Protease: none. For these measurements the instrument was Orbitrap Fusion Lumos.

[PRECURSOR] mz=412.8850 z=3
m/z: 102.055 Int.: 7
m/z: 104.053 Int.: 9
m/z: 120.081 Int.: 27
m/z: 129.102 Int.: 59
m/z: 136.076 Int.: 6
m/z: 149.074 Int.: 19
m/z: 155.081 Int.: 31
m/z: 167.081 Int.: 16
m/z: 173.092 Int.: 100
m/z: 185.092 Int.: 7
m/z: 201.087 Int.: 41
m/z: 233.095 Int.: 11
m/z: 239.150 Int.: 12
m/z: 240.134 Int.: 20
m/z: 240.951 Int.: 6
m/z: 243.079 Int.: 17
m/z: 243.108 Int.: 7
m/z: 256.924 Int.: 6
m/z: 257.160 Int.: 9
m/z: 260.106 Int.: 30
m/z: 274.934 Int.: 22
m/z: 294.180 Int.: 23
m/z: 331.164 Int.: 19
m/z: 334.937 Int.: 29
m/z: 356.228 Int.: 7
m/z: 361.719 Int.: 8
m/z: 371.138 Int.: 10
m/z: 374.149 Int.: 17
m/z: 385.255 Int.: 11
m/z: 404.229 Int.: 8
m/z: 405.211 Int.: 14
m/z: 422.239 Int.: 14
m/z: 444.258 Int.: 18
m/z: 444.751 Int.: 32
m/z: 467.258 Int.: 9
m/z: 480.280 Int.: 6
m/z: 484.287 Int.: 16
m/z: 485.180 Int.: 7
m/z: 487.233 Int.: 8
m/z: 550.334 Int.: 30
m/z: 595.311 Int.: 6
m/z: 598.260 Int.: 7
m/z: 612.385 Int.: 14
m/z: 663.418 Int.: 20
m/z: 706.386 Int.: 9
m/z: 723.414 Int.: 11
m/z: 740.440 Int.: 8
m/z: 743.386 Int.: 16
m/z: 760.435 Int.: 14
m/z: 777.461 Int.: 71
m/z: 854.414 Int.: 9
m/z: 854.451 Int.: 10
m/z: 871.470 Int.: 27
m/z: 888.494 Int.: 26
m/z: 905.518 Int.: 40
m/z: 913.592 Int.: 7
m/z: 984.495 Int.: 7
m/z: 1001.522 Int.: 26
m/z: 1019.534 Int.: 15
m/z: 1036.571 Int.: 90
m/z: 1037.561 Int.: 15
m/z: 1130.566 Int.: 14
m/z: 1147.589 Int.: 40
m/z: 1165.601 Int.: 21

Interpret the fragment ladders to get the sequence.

In neutral form, the 3+ precursor at m/z 412.8850 has a mass of 1235.633 Da.

Series: y; read from: C-terminus; start: water plus a proton (19.018):
y2 294.180: +275.162 = a gap that could be F + K
y3 422.239: +128.059 = Q
y4 550.334: +128.095 = K
y5 663.418: +113.084 = L/I
y6 777.461: +114.043 = N
y7 905.518: +128.057 = Q
y9 1165.601: +260.083 = a gap that could be E + M
Beyond the last y ion, up to the whole peptide (MH+): 71.04 = A

Partial sequence: A(260.083 Da)QNLKQ(275.162 Da). L = Leu or Ile.

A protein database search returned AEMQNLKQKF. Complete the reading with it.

EM accounts for the 260.083 gap (calc. 260.083).
KF accounts for the 275.162 gap (calc. 275.163).
Whole peptide: calculated 1235.633 Da, measured 1235.633.

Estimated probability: 0.99
Ions assigned: 102.055 imm. E, 104.053 imm. M, 120.081 imm. F, 173.092 a2, 201.087 b2, 243.108 int QN, 257.160 int KQ, 260.106 int MQ, 294.180 y2, 356.228 int NLK, 374.149 int MQN, 385.255 int KQK, 404.229 y3-H2O, 405.211 y3-NH3, 422.239 y3, 444.751 y7-NH3++, 484.287 int QNLK, 487.233 int MQNL, 550.334 y4, 663.418 y5, 760.435 y6-NH3, 777.461 y6, 888.494 y7-NH3, 905.518 y7, 1019.534 y8-NH3, 1147.589 y9-H2O, 1165.601 y9